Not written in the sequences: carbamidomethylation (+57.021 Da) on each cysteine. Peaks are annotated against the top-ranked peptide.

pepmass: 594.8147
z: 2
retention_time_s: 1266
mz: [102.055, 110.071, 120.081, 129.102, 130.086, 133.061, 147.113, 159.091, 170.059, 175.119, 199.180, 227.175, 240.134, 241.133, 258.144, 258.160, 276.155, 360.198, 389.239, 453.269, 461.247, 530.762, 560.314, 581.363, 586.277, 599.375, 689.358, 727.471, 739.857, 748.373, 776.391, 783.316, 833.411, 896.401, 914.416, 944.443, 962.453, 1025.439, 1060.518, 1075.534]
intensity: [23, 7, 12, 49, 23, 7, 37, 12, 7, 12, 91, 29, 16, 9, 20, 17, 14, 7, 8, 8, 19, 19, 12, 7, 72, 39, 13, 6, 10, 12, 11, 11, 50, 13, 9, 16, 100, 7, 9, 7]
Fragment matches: y_1 175.119, y_3 360.198, y_4 461.247, y_5 560.314, y_6 689.358, y_7 776.391, y_8 833.411, y_9 962.453, y_10 1075.534, b_2 227.175, y_9-18 944.443, a_2 199.180, internal VTG-18 240.134, internal VTG 258.144, imm. E 102.055
Candidate: LIEGSEVTGQR, probability 0.99
Modified residues: none | Chemical formula: C49H85N15O19 | Calculated mass: 1187.6146 Da | Cleavages seen: 9 of 10 | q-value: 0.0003 | Source protein: Orotate phosphoribosyltransferase (pyrE, P9WHK9) | Stretches of unproven order: G9-Q10

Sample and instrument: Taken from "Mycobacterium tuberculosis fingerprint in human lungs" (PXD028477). Species in the dataset: Homo sapiens and Mycobacterium tuberculosis H37Rv. EBC lyophilised; 35 µg protein in 5% SDS, TCEP/chloroacetamide, S-Trap trypsin digestion; nanoLC C18 50 cm, 60 min gradient, Q Exactive HF-X DDA top12 HCD; Mascot search against human and M. tuberculosis H37Rv. Sample details: material: exhaled breath condensate; extract: total protein, trypsin digest. Digestion of the proteins employed trypsin. The mass spectrometer used for acquisition was Q Exactive HF-X.